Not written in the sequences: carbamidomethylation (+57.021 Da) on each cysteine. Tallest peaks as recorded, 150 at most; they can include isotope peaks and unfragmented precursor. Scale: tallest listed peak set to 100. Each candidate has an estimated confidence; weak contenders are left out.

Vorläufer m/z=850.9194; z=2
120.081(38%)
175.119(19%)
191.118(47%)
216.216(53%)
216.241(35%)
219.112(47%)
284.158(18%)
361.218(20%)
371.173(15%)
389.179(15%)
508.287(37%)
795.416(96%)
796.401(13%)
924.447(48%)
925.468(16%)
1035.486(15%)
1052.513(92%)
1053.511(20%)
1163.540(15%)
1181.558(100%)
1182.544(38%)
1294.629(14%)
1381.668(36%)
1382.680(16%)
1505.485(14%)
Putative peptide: AFTSLEQEGMVFSVR (99%)
Formula: C75H117N19O24S
Theoretical neutral mass: 1699.8240 Da
Error: +0.2 ppm
Intensity explained: 77%
Backbone bonds with an ion: 10 of 14
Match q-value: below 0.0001
Organism: Streptococcus mutans
Observed mass: 1699.824 Da
Order not fixed by the main ion series: A1-F2, G9-V11, S13-V14
Explained peaks:
y_1	175.119
y_3	361.218
y_4	508.287
y_7	795.416
y_8	924.447
y_9	1052.513
y_10	1181.558
y_11	1294.629
y_12	1381.668
b_2	219.112
y_9-NH3	1035.486
y_10-H2O	1163.540
b_4-H2O	389.179
a_2	191.118
immonium F	120.081
y_9 isotope	1053.511
y_12 isotope	1382.680

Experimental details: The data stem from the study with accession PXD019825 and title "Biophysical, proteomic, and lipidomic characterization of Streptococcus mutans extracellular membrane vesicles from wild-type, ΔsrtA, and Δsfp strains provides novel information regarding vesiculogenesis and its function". Origin (species): Streptococcus mutans serotype C. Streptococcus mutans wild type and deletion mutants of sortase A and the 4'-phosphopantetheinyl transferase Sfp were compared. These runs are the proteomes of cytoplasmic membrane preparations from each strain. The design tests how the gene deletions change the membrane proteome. Conditions of this sample: material: cytoplasmic membrane; medium: Terleckyj defined medium; genotype: sfp deletion. The protease here was trypsin. The experiment used Q Exactive HF as its mass spectrometer.